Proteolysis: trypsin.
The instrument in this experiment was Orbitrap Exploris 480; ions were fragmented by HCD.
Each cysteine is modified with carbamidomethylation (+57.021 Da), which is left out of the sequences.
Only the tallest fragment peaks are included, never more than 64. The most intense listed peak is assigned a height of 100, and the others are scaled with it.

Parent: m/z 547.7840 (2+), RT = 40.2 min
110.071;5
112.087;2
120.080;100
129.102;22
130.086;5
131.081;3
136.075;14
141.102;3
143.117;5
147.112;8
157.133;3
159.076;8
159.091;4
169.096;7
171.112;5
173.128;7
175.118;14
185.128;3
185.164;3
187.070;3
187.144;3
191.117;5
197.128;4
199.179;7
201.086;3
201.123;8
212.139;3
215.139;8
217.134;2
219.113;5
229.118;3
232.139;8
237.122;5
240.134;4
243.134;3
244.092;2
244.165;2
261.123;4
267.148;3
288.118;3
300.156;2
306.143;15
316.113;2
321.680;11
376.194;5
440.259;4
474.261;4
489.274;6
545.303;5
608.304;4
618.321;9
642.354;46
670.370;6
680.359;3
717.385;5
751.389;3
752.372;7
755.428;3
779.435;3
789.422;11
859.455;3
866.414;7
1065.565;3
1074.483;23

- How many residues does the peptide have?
  Number of residues: 10.

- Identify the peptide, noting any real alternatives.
  TGFFPALEGR (prob. 99%)

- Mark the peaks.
  m/z 112.087: R-17 immonium
m/z 120.080: F immonium
m/z 131.081: a2
m/z 141.102: internal PA-28
m/z 157.133: internal AL-28
m/z 159.076: b2
m/z 169.096: internal PA
m/z 175.118: y1
m/z 185.128: internal AL
m/z 187.070: internal EG
m/z 215.139: internal LE-28
m/z 232.139: y2
m/z 243.134: internal LE
m/z 300.156: internal LEG
m/z 306.143: b3
m/z 321.680: y6^2
m/z 474.261: y4
m/z 545.303: y5
m/z 642.354: y6
m/z 789.422: y7